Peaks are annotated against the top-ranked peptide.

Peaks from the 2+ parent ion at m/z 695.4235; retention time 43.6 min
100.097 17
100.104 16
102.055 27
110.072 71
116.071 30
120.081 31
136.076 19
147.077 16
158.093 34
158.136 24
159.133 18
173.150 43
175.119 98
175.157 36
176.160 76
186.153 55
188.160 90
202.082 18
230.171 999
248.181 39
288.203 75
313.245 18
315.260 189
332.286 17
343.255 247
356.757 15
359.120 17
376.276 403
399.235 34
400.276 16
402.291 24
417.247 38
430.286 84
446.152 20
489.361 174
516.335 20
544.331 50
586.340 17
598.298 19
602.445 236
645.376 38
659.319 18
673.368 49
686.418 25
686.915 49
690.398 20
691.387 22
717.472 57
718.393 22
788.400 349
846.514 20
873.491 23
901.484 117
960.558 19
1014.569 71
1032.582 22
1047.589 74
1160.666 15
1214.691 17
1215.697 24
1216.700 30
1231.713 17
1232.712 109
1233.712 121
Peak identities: 376.28 = y1 +K[+229.1629]; 489.36 = y2 +L; 602.45 = y3 +I; 717.47 = y4 +D; 846.51 = y5 +E; 960.56 = y6 +N; 1047.59 = y7 +S; 343.26 = b1 +[+229.1629]-L; 430.29 = b2 +S; 544.33 = b3 +N; 673.37 = b4 +E; 788.40 = b5 +D; 901.48 = b6 +I; 1014.57 = b7 +L; 315.26 = a1; 402.29 = a2; 516.34 = a3; 645.38 = a4; 873.49 = a6; 686.42 = p-H2O++; 686.92 = p-NH3++; 202.08 = int(SN); 359.12 = int(NED); 446.15 = int(SNED); 102.06 = E immonium; 230.17 = tag ion
Ranking:
  [+229.1629]-LSNEDILK[+229.1629] - 99%
Modifications: a TMT 6/10/11-plex tag on the N-terminus and a TMT 6/10/11-plex tag on K8; Molecular formula: C56[13C]8H110N12[15N]2O19; Monoisotopic mass: 1388.8281 Da; Explained intensity: 71%; Bonds covered: 7 of 7; Neutral mass: 1388.832 Da

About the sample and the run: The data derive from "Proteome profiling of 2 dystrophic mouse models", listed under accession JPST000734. The biological material was derived from Mus musculus. Experimental condition: strain: C57BL/6 background; material: tibialis anterior muscle; health: mixed: healthy and Duchenne muscular dystrophy models; multiplexed genotypes: wild type, mdx, mdx52 (3 mice each); fraction: IEF fraction 40. Proteins were cut into peptides with trypsin. Precursors were fragmented using HCD; instrument: Q Exactive.